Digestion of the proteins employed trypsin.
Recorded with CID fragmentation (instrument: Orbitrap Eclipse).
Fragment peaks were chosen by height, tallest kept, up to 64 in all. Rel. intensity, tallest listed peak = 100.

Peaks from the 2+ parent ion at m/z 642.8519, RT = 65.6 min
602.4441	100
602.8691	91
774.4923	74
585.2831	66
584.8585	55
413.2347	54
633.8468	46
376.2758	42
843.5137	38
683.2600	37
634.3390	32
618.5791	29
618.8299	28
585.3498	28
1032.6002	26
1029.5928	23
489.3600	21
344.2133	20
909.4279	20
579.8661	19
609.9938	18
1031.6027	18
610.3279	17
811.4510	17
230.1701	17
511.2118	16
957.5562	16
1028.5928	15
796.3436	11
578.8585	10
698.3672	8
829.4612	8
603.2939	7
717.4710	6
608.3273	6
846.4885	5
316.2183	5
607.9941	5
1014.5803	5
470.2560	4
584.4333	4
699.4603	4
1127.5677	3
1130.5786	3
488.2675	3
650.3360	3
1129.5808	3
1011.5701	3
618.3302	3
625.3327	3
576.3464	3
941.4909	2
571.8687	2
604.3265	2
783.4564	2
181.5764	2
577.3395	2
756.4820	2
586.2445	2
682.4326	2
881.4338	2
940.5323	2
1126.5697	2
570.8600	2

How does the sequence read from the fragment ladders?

The 2+ precursor at m/z 642.8519 corresponds to a neutral mass of 1283.689 Da.

The y series goes from the C-terminus, and its starting value is water plus a proton (19.018):
y1 376.2758: +357.2580 = K(+229.16)
y2 489.3600: +113.0842 = L/I
y3 602.4441: +113.0841 = L/I
y4 717.4710: +115.0269 = D
y5 774.4923: +57.0213 = G
y6 941.4909: +166.9986 = S(+79.97)
Delta (MH+ - last y): 343.21 = N with the terminal +229.16

b ladder, read from the N-terminal end, beginning with a proton (1.007):
b1 344.2133: +343.2060 = N with the terminal +229.16
b2 511.2118: +166.9985 = S(+79.97)
b4 683.2600: +172.0482 = possibly D + G
b5 796.3436: +113.0836 = L/I
b6 909.4279: +113.0843 = L/I
Interval from the last b ion to the full peptide (MH+ less H2O): 357.26 = K(+229.16)

The matching peptide is [TMT6plex]-NS[Phospho]GDLLK[TMT6plex]; 1283.689 Da is its calculated mass. Telling L from I takes more than these masses.

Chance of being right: 0.99
Peak assignments:
y1	376.28
y2	489.36
y3	602.44
y4	717.47
y5	774.49
y6	941.49
b1	344.21
b2	511.21
b4	683.26
b5	796.34
b6	909.43
y3-H2O	584.43
y4-H2O	699.46
y5-H2O	756.48
y6-H3PO4	843.51
b2-H3PO4	413.23
b3-H3PO4	470.26
b4-H3PO4	585.28
b5-H3PO4	698.37
b6-H3PO4	811.45
a1	316.22
a6	881.43
precursor-H2O++	633.85
precursor-NH3++	634.34
cleaved tag	230.17